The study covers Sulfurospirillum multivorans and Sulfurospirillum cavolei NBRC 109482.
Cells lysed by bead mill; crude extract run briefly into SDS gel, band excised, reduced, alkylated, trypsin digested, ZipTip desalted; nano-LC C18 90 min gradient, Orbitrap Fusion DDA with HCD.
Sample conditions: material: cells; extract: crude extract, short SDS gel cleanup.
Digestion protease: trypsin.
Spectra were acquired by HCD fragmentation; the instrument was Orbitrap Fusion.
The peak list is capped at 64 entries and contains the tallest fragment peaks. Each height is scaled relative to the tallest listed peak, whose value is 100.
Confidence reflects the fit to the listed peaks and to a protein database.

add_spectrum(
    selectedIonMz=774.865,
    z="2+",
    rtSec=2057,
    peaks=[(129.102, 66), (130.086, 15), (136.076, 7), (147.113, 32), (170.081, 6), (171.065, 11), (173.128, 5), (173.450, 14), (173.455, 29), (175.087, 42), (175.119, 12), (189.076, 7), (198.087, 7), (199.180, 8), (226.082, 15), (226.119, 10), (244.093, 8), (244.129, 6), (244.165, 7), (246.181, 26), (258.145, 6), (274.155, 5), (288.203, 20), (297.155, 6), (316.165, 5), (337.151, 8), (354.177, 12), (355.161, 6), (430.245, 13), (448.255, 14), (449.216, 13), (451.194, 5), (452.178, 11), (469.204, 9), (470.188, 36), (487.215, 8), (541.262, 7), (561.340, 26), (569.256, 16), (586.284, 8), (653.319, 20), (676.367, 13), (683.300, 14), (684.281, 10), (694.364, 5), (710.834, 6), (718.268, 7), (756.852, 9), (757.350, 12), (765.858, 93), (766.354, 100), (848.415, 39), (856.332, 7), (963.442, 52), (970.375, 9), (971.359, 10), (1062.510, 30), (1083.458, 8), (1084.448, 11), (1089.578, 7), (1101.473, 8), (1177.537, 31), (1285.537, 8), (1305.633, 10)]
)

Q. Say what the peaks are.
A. {"y(1)": 147.113, "y(2)": 246.181, "y(3)": 448.255, "y(4)": 561.340, "y(5)": 676.367, "y(7)": 848.415, "y(8)": 963.442, "y(9)": 1062.510, "y(10)": 1177.537, "y(11)": 1305.633, "y(11)^2": 653.319, "y(12)^2": 710.834, "b(2)": 244.093, "b(4)": 487.215, "b(5)": 586.284, "b(10)": 1101.473, "y(1)-18": 129.102, "y(1)-17": 130.086, "y(3)-18": 430.245, "b(2)-18": 226.082, "b(3)-18": 354.177, "b(3)-17": 355.161, "b(4)-18": 469.204, "b(4)-17": 470.188, "b(5)-17": 569.256, "b(6)-18": 683.300, "b(6)-17": 684.281, "b(8)-17": 856.332, "b(9)-18": 970.375, "b(9)-17": 971.359, "b(10)-18": 1083.458, "b(10)-17": 1084.448, "b(11)-18": 1285.537, "prec-18^2": 765.858, "prec-17^2": 766.354, "internal-DK": 244.129, "internal-LW(+15.99)": 316.165}

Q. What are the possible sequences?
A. {"QDKDVDGDDLW(+15.99)VK": "90%"}

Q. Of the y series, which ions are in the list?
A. y1, y2, y3, y4, y5, y7, y8, y9, y10, y11 and y12.

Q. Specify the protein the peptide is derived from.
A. Outer membrane porin (SMUL_0636, A0AA86AJX8, Sulfurospirillum multivorans), residues 411 to 423.

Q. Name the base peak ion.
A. The ion prec-17^2 accounts for m/z 766.354: the whole peptide after loss of ammonia.

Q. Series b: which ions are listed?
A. b2, b4, b5 and b10.